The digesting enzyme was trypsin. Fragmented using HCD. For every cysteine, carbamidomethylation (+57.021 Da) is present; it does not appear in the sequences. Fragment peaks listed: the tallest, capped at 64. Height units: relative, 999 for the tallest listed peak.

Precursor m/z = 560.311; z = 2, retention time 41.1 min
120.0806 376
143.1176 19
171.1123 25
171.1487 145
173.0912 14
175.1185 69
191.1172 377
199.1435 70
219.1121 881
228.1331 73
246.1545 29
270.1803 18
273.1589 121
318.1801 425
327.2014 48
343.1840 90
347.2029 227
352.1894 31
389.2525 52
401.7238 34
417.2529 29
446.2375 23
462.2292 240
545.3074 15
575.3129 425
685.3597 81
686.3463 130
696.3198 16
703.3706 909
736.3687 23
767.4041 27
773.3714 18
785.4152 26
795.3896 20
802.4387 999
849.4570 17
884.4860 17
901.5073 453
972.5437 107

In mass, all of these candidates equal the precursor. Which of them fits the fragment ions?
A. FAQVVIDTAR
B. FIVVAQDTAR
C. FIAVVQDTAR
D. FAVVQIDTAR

FAVVQIDTAR, option D. Counting the matched b and y ions gives 10 for A, 5 for B, 5 for C and 15 for D.

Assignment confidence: very high, 99%
Peak annotations:
mz,ion
175.1185,y1
246.1545,y2
347.2029,y3
462.2292,y4
575.3129,y5
703.3706,y6
352.1894,y6(2+)
802.4387,y7
401.7238,y7(2+)
901.5073,y8
972.5437,y9
219.1121,b2
318.1801,b3
417.2529,b4
545.3074,b5
685.3597,y6-H2O
686.3463,y6-NH3
343.1840,y6-H2O(2+)
785.4152,y7-NH3
884.4860,y8-NH3
191.1172,a2
389.2525,a4
143.1176,int AV-CO
171.1123,int AV
171.1487,int VV-CO
173.0912,int TA
199.1435,int VV
228.1331,int VQ
270.1803,int AVV
327.2014,int VVQ
120.0806,immonium F